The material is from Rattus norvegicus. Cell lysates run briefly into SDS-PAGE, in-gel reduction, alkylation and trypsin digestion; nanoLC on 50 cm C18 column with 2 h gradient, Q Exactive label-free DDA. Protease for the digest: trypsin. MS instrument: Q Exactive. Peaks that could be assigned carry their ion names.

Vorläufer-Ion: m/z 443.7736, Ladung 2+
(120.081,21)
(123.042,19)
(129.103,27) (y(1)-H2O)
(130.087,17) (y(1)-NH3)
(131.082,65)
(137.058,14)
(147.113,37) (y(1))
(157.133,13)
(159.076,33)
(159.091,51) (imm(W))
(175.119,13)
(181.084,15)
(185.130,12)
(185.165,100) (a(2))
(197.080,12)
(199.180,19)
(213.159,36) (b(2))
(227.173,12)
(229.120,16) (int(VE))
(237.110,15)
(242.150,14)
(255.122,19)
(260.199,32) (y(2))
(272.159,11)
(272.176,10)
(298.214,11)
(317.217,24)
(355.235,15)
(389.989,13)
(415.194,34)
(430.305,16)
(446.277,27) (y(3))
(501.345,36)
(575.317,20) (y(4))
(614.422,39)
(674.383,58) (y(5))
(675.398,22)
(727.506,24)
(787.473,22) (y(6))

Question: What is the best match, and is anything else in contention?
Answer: VLVEWLK, secure
Apparently also in the isolation window: SALLALGLK (2+), giving 159.076 b(2); 272.159 b(3); 317.217 y(3); 430.305 y(4); 614.422 y(6); 727.506 y(7)